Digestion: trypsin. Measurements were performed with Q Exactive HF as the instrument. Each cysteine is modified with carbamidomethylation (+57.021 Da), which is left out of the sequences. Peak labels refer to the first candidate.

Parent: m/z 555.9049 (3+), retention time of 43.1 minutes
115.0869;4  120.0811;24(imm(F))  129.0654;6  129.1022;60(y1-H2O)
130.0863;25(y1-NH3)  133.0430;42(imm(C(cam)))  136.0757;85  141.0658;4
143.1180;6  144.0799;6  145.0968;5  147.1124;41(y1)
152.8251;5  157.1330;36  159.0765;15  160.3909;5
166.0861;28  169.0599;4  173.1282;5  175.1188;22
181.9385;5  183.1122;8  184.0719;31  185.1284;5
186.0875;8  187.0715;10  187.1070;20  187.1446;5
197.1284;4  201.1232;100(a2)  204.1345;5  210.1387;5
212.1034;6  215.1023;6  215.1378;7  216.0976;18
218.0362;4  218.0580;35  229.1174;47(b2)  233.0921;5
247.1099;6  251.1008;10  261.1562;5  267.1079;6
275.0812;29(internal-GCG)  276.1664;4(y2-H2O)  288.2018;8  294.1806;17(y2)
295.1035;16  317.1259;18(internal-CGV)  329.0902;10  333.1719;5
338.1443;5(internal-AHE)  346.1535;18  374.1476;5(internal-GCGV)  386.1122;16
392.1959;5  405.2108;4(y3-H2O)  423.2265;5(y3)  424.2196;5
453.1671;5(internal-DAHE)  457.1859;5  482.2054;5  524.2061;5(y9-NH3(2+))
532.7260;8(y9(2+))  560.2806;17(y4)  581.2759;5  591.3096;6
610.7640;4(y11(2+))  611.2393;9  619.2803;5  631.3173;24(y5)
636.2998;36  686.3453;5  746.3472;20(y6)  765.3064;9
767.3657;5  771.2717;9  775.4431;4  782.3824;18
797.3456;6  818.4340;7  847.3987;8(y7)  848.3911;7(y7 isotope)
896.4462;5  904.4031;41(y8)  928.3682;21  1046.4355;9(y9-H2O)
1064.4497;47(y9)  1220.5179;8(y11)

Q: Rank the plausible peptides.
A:
  VEGCGVCGTDAHEFK: secure

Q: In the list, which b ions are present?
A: b2.

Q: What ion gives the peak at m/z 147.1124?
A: That's y1 at m/z 147.1124, in other words the last residue (K), charge 1+.